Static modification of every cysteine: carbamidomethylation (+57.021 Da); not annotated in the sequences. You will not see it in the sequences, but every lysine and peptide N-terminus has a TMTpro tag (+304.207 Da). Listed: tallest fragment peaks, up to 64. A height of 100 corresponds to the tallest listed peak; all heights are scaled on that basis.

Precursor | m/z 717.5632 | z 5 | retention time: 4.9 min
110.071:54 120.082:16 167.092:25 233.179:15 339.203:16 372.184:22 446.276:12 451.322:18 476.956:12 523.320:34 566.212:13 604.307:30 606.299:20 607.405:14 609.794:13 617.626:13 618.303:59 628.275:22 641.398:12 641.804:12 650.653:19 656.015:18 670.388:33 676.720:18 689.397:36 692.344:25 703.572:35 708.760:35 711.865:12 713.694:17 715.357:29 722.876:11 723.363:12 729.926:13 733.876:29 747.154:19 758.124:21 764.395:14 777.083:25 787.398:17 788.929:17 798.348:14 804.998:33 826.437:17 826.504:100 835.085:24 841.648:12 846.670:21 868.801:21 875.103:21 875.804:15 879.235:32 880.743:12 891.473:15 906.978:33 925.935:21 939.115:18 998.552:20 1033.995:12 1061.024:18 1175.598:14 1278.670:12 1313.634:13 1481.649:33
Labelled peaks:
m/z 110.071: immonium H
m/z 120.082: immonium F
m/z 339.203: internal PLQ
m/z 372.184: y(6)^2
m/z 446.276: y(4)
m/z 523.320: b(2)
m/z 566.212: internal PGHGGC
m/z 606.299: y(5)
m/z 618.303: b(9)^2
m/z 628.275: y(12)^2
m/z 670.388: b(3)
m/z 713.694: y(17)^3
m/z 723.363: b(11)^2
m/z 777.083: b(16)^3
m/z 787.398: b(12)^2
m/z 875.103: y(22)^3
m/z 1061.024: y(17)-H2O^2
m/z 1481.649: y(14)
Best candidate: AFFPGHGGCPLQPKPEGPGEDGHCATVR (90%)
Modified residues: only the fixed ones; Chemical formula: C145[13C]14H241N41[15N]4O45S2; Precursor mass error: +1.4 ppm; Intensity explained: 31%; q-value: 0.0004; Protein: Plexin-B3 (PLXNB3, Q9ULL4); Position in protein: 1340-1367; Protein's organism: Homo sapiens; Neutral mass: 3582.780 Da; Order not fixed by the main ion series: A1-F2, P4-H6, G7-C9, P10-L11, P13-K14, P15-E16, G17-G22, A25-R28

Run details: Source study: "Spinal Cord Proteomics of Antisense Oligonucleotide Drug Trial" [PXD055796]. Taxon: Homo sapiens. Conditions of this sample: run type: fraction series; material: spinal cord tissue; extract: high-pH reversed-phase peptide fraction; fraction: 05. Digestion enzyme: trypsin. The fragmentation method was HCD, and the measurements were made on Orbitrap Astral.